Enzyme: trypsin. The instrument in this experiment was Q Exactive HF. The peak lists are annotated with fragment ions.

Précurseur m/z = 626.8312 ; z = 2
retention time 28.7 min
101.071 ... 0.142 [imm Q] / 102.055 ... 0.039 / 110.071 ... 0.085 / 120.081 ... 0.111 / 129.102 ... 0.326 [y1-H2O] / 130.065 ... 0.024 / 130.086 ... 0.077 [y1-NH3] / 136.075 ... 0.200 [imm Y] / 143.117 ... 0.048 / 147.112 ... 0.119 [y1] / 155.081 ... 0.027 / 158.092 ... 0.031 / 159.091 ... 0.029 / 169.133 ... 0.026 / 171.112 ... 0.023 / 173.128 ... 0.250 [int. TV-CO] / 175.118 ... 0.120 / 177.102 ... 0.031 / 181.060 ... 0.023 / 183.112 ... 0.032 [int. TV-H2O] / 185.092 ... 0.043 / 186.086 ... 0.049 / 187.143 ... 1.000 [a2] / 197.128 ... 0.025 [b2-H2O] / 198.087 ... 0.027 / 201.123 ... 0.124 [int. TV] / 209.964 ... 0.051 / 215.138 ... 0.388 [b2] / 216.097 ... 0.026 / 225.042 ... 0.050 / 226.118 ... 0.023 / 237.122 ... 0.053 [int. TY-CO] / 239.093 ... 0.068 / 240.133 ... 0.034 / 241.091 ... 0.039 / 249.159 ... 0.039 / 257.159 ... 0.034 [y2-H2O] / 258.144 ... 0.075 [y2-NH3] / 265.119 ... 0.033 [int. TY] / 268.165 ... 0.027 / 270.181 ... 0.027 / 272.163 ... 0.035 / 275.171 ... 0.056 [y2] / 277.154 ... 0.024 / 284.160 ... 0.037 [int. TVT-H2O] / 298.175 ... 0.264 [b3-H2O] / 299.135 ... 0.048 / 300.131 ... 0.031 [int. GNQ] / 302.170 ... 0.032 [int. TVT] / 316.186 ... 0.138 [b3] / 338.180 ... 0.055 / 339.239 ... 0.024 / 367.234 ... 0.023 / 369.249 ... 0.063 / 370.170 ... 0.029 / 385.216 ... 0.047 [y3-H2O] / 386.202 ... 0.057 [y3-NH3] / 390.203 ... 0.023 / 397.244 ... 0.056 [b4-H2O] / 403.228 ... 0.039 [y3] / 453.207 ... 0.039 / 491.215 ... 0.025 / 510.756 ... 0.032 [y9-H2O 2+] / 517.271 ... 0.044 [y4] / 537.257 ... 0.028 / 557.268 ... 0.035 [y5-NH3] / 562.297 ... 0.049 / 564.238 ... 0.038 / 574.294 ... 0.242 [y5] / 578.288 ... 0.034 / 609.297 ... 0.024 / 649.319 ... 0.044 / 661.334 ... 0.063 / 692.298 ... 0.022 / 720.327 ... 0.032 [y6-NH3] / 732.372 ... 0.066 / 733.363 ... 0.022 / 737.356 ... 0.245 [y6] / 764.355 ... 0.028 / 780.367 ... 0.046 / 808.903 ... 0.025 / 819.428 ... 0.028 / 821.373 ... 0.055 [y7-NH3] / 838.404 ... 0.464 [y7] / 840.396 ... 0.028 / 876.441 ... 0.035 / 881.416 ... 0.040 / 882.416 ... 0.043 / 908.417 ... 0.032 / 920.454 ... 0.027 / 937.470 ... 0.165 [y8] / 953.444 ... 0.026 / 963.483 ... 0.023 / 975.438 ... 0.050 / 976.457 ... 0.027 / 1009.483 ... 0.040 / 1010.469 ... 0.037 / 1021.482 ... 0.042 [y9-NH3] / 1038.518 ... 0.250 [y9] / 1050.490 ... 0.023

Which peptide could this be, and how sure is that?
TLTVTYGNQQK - 99%

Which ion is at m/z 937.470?
You are looking at y8 at m/z 937.470, which corresponds to the last 8 residues (VTYGNQQK), charge 1+.

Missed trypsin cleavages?
Zero missed sites.

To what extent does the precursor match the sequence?
The theoretical m/z is 626.8302, which gives an error of +1.5 ppm.